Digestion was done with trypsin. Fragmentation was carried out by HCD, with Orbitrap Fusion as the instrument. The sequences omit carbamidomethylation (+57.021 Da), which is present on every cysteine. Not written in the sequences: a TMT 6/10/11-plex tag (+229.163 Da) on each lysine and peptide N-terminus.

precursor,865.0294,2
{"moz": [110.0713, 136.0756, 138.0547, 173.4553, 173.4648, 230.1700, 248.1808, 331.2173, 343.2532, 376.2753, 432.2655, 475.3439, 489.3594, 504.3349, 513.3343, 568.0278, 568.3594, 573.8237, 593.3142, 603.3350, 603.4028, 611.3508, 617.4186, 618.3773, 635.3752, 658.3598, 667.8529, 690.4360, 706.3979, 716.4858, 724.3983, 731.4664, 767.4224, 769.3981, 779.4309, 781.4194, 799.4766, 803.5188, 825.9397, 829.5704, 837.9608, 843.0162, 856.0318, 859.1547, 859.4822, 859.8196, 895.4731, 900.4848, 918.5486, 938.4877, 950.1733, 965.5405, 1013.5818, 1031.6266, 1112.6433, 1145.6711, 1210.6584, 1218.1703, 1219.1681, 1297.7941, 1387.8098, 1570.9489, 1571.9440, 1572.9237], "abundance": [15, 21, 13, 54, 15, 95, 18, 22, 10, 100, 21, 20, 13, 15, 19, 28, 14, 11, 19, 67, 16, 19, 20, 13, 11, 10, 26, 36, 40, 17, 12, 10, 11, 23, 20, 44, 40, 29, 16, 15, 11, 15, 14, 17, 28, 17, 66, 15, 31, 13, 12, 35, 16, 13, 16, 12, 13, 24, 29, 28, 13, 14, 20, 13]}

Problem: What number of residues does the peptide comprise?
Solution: It has 11 residues.

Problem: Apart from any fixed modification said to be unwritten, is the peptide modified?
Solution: No modification to report.

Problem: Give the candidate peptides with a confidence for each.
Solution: TTPELEIVLQK, confident

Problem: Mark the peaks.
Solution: 376.2753 is y1, 504.3349 is y2, 617.4186 is y3, 716.4858 is y4, 829.5704 is y5, 1297.7941 is y9, 331.2173 is b1, 432.2655 is b2, 658.3598 is b4, 900.4848 is b6, 1112.6433 is b8, 856.0318 is precursor-H2O^2, 230.1700 is tag ion
Looks chimeric with: TCEKLDELNIDISNIK (3+), giving 489.3594 is y2, 603.4028 is y3, 690.4360 is y4, 803.5188 is y5, 918.5486 is y6, 1031.6266 is y7, 1145.6711 is y8